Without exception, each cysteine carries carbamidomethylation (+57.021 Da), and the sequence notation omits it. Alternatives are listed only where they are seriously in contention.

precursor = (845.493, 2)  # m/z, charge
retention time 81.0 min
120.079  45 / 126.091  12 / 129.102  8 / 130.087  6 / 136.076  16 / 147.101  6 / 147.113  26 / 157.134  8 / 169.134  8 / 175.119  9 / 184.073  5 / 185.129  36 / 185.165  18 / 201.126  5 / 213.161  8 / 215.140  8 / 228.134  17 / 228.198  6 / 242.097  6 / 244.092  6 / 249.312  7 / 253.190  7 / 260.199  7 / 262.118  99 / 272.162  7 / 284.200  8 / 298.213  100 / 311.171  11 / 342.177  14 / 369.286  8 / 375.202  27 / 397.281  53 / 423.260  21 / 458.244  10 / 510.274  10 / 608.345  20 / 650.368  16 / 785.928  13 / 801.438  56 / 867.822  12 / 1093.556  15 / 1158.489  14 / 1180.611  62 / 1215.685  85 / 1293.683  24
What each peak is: 129.102 y1-H2O, 130.087 y1-NH3, 136.076 imm Y, 147.113 y1, 157.134 a2, 185.129 b2, 260.199 y2, 298.213 b3, 369.286 a4, 397.281 b4, 423.260 y3, 1180.611 y10
Likeliest peptide: ALIVLSSNIENIYIK (prob. 99%)
Theoretical neutral mass: 1688.9713 Da; Matched intensity: 36%; From protein: GTP-binding protein, putative (PF3D7_1462300, Q8IKL1); Location: 1087-1101; Measured neutral mass: 1688.971 Da

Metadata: Sample from Plasmodium falciparum 3D7. The study tests how inhibiting N-myristoyltransferase with IMP-1002 during schizogony affects protein myristoylation in synchronized blood-stage Plasmodium falciparum. Parasites were metabolically labelled with the myristic acid analogue YnMyr for 11 hours (34 to 45 hours post-invasion) in the presence of IMP-1002 or DMSO. Labelled proteins were click-tagged, enriched on neutravidin and quantified label-free, with 3 biological replicates each injected 3 times. Protease: trypsin. Tandem mass spectra were obtained on Q Exactive.